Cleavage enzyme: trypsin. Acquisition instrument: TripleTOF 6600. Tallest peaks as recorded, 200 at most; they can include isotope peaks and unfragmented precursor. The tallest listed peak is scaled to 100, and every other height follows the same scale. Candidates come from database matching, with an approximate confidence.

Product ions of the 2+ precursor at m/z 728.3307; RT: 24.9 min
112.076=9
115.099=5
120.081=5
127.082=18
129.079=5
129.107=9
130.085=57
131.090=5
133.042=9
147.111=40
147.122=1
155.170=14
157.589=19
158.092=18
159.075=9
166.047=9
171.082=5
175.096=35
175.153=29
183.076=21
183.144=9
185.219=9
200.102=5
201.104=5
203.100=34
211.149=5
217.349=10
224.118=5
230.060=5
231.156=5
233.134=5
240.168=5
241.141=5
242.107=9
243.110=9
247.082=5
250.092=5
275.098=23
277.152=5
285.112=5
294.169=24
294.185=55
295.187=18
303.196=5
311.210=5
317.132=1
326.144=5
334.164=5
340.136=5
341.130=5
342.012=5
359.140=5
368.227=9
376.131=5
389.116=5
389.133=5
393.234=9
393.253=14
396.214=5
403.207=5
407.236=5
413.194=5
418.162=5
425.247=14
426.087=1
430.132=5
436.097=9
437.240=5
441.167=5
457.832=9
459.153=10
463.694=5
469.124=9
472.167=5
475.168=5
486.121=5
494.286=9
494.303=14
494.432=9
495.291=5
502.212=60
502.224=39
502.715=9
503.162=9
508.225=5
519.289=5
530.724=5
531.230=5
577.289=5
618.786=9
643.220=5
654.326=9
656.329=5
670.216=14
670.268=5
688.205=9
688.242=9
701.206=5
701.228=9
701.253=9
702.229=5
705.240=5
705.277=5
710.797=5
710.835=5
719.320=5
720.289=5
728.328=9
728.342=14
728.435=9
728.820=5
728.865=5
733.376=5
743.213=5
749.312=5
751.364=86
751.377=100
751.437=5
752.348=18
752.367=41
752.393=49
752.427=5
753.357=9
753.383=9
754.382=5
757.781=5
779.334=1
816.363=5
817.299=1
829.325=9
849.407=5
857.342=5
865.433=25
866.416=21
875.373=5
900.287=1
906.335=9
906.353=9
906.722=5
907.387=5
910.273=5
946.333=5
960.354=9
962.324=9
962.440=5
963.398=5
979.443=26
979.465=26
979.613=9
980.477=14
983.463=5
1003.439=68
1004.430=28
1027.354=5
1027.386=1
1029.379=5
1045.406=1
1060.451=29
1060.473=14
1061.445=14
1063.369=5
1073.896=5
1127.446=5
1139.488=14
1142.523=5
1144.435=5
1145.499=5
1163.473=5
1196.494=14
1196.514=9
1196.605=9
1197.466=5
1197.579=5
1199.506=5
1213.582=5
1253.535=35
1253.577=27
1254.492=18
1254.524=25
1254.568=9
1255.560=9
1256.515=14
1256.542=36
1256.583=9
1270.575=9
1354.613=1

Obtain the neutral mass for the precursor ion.
First m/z − 1.00728, then × 2: 1454.647 Da.

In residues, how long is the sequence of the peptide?
Its length is 13 residues.

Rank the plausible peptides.
TTGGC[Carbamidomethyl]NNPC[Carbamidomethyl]TVFK
Assignment confidence: 0.90

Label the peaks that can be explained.
y6 751.377, y1-NH3 130.085, y2 294.185, y1 147.111, y11 1253.535, b2 203.100, y8 979.465, y7 865.433, y11 iso1 1254.524, y2 iso1 295.187, y3 393.253, y4 494.303, y8 iso1 980.477, y9 1139.488, b5-H2O 459.153, C(cam) immonium 133.042, b3-H2O 242.107, y5 654.326, b7-NH3 688.242, precursor++ 728.328, b9 962.324, y10 1196.514, F immonium 120.081, y1-NH3 iso1 131.090, y2-NH3 277.152, internal NNP 326.144, internal PC[Carbamidomethyl]T-H2O 341.130, internal PC[Carbamidomethyl]T 359.140, internal TGGC[Carbamidomethyl] 376.131, internal C[Carbamidomethyl]NN 389.116, internal C[Carbamidomethyl]TVF 508.225, b7 705.277, precursor-H2O++ 719.320, precursor++ iso1 728.820, y6-H2O 733.376, y8-NH3 962.440, b10 1063.369, b11-H2O 1144.435, b4 317.132, b10-H2O 1045.406, y12 1354.613

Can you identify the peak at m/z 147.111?
Assignment for m/z 147.111: y1, i.e. the last residue (K), charge 1+.